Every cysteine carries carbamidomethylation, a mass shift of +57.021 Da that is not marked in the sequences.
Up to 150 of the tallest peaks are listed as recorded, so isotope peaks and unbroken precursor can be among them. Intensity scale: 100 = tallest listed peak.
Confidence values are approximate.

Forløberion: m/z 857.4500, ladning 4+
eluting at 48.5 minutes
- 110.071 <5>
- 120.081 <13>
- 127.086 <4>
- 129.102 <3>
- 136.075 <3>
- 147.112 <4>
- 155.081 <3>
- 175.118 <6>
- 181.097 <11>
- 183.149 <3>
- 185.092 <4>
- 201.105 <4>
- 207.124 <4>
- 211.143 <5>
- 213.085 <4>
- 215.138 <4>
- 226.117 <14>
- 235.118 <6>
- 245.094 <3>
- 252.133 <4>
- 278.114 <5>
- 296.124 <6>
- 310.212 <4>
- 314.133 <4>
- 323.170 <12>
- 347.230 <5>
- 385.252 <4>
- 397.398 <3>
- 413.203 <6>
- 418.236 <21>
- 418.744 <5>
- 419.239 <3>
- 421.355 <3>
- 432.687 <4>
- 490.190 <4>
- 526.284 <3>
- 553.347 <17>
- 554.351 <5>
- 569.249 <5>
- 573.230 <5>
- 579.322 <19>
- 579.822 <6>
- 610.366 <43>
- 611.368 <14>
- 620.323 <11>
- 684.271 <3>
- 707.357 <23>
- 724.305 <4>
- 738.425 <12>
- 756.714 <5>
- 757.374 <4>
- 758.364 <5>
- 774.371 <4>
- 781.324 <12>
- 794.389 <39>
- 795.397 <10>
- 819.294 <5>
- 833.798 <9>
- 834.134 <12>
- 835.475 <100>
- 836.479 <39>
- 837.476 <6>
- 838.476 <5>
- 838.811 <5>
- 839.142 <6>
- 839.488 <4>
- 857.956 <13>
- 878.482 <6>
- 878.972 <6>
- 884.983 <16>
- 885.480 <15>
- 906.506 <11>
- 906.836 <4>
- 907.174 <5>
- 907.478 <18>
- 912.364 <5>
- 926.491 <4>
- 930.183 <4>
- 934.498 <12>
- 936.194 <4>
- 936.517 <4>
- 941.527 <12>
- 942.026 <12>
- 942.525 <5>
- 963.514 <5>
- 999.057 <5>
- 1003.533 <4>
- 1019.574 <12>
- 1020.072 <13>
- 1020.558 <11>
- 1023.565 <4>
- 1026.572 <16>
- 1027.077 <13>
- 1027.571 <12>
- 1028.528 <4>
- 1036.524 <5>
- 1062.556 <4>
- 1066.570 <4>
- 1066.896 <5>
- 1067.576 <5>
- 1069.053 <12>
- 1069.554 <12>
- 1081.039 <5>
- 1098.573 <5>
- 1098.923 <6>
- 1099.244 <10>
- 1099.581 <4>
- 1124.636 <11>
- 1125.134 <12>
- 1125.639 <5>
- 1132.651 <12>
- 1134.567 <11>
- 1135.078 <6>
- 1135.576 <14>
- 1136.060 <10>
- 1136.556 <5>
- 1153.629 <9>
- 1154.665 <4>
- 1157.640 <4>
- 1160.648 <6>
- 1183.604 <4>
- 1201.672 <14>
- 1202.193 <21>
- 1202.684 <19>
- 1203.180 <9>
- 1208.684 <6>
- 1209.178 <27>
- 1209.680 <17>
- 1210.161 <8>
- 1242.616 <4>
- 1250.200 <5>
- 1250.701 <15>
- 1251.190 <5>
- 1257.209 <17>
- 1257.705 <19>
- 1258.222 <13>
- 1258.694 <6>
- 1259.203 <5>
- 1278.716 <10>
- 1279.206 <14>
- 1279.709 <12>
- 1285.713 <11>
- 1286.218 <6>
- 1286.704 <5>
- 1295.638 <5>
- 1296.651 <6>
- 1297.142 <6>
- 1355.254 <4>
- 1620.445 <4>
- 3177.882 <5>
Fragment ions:
- y1 +R, 175.118
- y3 +PL, 385.252
- y5 +PA, 553.347
- y6 +G, 610.366
- y7 +Q, 738.425
- y8 +P, 835.475
- y8²⁺, 418.236
- y11 +PPQ, 1157.640
- y11²⁺, 579.322
- y20²⁺, 1019.574
- y22²⁺ +PL, 1124.636
- y24²⁺ +PG, 1201.672
- y25²⁺ +P, 1250.200
- y25³⁺, 833.798
- y26²⁺ +G, 1278.716
- b2 +M[+15.9949]P, 245.094
- b23³⁺, 757.374
- b26²⁺ +PPQ, 1296.651
- b2-CH4SO, 181.097
- b3-CH4SO, 296.124
- b6-CH4SO, 573.230
- int GPA, 226.117
- int GPP, 252.133
- int GGY, 278.114
- int PPQ, 323.170
- int PDGGY, 490.190
- H immonium, 110.071
- Y immonium, 136.075
- y5 isotope, 554.351
- y11²⁺ isotope, 579.822
- y6 isotope, 611.368
- y25³⁺ isotope, 834.134
- y8 isotope, 836.479
- y8 2nd isotope, 837.476
- y8 3rd isotope, 838.476
- y20²⁺ isotope, 1020.072
- y22²⁺ isotope, 1125.134
- y22²⁺ 2nd isotope, 1125.639
- y25²⁺ isotope, 1250.701
- b26²⁺ isotope, 1297.142
Candidate: M[+15.9949]PDGGYPHGPPGPLGLLGVRPGMPPQPQGPAPLR
Assignment confidence: strong, 85%
Alternative assignments: none of these [very weak, 15%]
Elemental formula: C154H240N44O41S2 | Calculated monoisotopic mass: 3425.7489 Da | Precursor mass error: +6.4 ppm | Share of listed intensity explained: 37% | Cleavages seen: 13 of 33 | Source protein: Zinc finger RNA-binding protein (ZFR, Q96KR1) | Taxon: Homo sapiens | Neutral mass: 3425.771 Da

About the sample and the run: This one is from Homo sapiens. The sample was digested using trypsin. Fragmentation technique: HCD.